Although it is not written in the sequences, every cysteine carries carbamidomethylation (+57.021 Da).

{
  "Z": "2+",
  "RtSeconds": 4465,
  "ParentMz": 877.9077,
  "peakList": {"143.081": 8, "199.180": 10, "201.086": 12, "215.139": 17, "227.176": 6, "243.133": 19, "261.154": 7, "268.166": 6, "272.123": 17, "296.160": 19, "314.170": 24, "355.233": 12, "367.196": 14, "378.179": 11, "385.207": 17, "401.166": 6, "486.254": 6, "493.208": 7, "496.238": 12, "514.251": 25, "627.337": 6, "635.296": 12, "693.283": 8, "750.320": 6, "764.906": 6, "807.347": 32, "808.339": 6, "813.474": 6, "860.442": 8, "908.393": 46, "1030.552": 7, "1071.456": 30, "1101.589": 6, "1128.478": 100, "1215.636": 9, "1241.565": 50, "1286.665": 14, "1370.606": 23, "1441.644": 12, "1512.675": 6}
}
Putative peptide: ELAAELGYTGDTNDSAK [high]
Formula: C73H115N19O31 | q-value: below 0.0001 | Neutral mass: 1753.801 Da | Stretches of unproven order: E1-L2, T12-K17
Labelled peaks: y6 at 635.296, y7 at 750.320, y8 at 807.347, y9 at 908.393, y10 at 1071.456, y11 at 1128.478, y12 at 1241.565, y13 at 1370.606, y14 at 1441.644, y15 at 1512.675, b2 at 243.133, b3 at 314.170, b4 at 385.207, b5 at 514.251, b6 at 627.337, b3-18 at 296.160, b4-18 at 367.196, b5-18 at 496.238, a2 at 215.139, a5 at 486.254, internal AA at 143.081, internal AE at 201.086, internal AAE at 272.123
Likely interfering peptide: LIAGIANAAVDKAEGVNK, charge 2, m/z 877.49; its peaks: b2 at 227.176, y2 at 261.154, b4 at 355.233, y8 at 860.442, y10 at 1030.552, y11 at 1101.589, y12 at 1215.636, y13 at 1286.665

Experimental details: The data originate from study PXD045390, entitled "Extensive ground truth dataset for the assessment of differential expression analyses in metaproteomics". The digest was prepared with trypsin. Spectra were recorded on Orbitrap Exploris 480 using HCD fragmentation.